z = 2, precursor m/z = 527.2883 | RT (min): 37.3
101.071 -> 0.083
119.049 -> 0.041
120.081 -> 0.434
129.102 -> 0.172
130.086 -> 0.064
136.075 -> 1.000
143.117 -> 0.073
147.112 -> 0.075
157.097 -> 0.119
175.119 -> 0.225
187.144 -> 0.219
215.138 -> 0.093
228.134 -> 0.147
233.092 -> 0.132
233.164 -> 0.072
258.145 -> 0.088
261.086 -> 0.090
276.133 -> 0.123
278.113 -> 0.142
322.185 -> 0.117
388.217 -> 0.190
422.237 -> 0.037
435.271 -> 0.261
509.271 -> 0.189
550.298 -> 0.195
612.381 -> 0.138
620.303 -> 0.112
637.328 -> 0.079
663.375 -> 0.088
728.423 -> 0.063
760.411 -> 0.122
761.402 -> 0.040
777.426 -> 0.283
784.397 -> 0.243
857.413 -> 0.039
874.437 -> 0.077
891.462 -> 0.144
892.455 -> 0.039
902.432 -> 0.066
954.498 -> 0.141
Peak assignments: imm(F) 120.081; imm(Y) 136.075; y1 175.119; int(LN) 228.134; y2 322.185; y3 435.271; y4 550.298; y5 663.375; y6 777.426
Assignment: YLNIDLFR
Confidence: 98%
Formula: C50H76N12O13
Calculated mass: 1052.5655 Da
Explained intensity: 45%
Bond coverage: 6 of 7
Measured neutral mass: 1052.562 Da
Order taken from the database: Y1-L2
Probably mixed in: VGIFQSFQK [z=2] - y1 147.112; b2 157.097; y3 422.237; y4 509.271; y5 637.328; y6 784.397; y8 954.498

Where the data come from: Sample from Homo sapiens. Sample conditions: run type: fraction series; strain: HCCLM3; material: cells; health: hepatocellular carcinoma; method: Q Exactive, data-dependent LC-MS/MS. MS2 fragmentation method: HCD.